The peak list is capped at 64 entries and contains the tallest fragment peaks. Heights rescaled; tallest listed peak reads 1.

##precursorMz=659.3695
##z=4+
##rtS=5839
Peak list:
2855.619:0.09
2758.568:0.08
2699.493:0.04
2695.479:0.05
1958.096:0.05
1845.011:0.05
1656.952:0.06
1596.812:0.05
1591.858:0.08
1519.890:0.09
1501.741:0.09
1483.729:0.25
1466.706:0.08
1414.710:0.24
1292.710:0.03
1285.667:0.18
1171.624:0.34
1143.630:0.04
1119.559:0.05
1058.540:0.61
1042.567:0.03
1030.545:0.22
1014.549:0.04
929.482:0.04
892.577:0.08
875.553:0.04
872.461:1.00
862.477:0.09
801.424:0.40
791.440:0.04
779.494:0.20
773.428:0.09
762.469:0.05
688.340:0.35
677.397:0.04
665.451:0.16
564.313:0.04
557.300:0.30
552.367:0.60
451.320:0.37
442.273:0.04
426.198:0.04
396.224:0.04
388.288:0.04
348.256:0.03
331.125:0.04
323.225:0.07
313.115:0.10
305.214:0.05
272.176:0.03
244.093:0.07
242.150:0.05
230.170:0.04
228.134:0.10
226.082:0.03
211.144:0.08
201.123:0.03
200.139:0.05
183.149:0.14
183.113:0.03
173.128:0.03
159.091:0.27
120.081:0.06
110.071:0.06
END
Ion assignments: y1 +K(tmtpro) 451.320 | y2 +T 552.367 | y3 +L 665.451 | y4 +N 779.494 | y5 +L 892.577 | b1 +(tmtpro)-H 442.273 | b2 +D 557.300 | b3 +M 688.340 | b4 +L 801.424 | b5 +A 872.461 | b6 +W 1058.540 | b7 +I 1171.624 | b8 +N 1285.667 | b9 +E 1414.710 | b10 +S 1501.741 | y4-17 762.469 | y5-17 875.553 | b10-18 1483.729 | b11-18 1596.812 | a4 773.428 | a6 1030.545 | a7 1143.630 | SL-28 internal 173.128 | SL-18 internal 183.113 | IN-28 internal 200.139 | SL internal 201.123 | NE-18 internal 226.082 | IN internal 228.134 | LQ internal 242.150 | NE internal 244.093 | NES-18 internal 313.115 | NES internal 331.125 | imm. H 110.071 | imm. W 159.091 | tag ion 305.214
Shortlist: {"(tmtpro)-HDMLAWINESLQLNLTK(tmtpro)": "firm"}
Calculated monoisotopic mass: 2633.4496 Da; Mass error: -0.3 ppm; Intensity explained: 80%; Backbone bonds with an ion: 15 of 16; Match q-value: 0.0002; Neutral mass: 2633.449 Da

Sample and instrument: This one is from Rattus norvegicus. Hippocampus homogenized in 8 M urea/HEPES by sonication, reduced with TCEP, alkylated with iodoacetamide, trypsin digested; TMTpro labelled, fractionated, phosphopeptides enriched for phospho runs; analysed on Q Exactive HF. Sample conditions: material: hippocampus; time: aged (70 weeks old at start); tmt mix: ethanol gavage and water gavage rats; fraction: 21. Digested with trypsin. The instrument used was Q Exactive HF.